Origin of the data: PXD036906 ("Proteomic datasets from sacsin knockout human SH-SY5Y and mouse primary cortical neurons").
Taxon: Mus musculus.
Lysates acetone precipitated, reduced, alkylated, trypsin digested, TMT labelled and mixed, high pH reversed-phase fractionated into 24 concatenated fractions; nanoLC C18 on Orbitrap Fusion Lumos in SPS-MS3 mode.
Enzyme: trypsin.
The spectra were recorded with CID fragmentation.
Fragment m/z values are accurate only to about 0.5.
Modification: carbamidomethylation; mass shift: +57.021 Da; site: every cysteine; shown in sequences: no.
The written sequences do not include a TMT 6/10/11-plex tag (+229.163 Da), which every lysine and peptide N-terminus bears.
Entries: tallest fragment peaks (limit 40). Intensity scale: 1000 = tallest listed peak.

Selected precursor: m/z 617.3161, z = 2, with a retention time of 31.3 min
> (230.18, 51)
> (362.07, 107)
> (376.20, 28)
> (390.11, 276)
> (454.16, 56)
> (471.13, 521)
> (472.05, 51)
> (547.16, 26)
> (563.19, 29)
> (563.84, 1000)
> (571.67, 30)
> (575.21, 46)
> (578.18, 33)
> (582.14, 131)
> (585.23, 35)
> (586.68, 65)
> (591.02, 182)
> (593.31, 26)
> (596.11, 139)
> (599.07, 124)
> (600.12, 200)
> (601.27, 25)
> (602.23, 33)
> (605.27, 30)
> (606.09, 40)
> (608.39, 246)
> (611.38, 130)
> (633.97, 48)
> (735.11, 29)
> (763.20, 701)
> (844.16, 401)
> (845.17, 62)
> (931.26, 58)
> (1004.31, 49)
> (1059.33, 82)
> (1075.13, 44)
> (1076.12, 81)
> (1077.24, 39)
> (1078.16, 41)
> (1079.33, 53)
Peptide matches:
#1 CPFEPAQR (prob. 0.99)
Elemental formula: C51[13C]4H85N14[15N]O15S
Theoretical neutral mass: 1232.6175 Da
Share of listed intensity explained: 56%
Protein: Semaphorin-4F (Sema4f, Q9Z123)
Position in protein: 176-183
Identified fragments:
- a1, 362.07
- b1, 390.11
- y4-NH3, 454.16
- y4, 471.13
- y4 isotope, 472.05
- y5-H2O, 582.14
- y5, 600.12
- y5 isotope, 601.27
- a3, 606.09
- prec-H2O 2+, 608.39
- a4, 735.11
- b4, 763.20
- y7, 844.16
- y7 isotope, 845.17
- b6, 931.26
- b7, 1059.33